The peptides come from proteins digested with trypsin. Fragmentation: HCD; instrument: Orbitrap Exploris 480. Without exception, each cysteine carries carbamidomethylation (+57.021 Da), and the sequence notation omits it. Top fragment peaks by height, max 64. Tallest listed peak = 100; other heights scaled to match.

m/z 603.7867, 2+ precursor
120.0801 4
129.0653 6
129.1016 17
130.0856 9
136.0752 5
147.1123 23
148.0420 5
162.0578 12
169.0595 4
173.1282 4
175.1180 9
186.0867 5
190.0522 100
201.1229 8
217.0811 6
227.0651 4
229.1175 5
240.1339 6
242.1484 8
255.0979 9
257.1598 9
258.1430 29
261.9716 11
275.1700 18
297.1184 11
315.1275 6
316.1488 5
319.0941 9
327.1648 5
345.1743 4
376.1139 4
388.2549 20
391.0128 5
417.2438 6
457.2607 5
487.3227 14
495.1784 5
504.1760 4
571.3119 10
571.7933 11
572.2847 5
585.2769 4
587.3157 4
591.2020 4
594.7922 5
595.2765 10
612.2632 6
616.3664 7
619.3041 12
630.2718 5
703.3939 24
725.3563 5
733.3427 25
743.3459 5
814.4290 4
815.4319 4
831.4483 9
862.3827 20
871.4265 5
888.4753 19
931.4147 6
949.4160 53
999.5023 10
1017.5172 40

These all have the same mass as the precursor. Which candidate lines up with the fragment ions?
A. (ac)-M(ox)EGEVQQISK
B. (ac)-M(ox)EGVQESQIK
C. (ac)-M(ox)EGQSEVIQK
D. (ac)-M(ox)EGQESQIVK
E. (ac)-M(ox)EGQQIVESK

The answer is C.

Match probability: 99%
Peak identities:
ion	m/z
b1	190.0522
y9	1017.5172
y2-NH3	258.1430
y6	703.3939
y1	147.1123
y3	388.2549
y8	888.4753
y2	275.1700
y1-H2O	129.1016
y4	487.3227
a1	162.0578
int EGQ-H2O	297.1184
prec-NH3++	595.2765
y9-H2O	999.5023
y2-H2O	257.1598
y1-NH3	130.0856
y7	831.4483
b2-CH4SO	255.0979
b2	319.0941
int IQ	242.1484
int EV-CO	201.1229
y5	616.3664
int EGQ	315.1275
int SE	217.0811
int GQ	186.0867
int SEV	316.1488
int EV	229.1175
b4	504.1760
y7-NH3 M+1	815.4319
b3	376.1139
y7-NH3	814.4290
b5	591.2020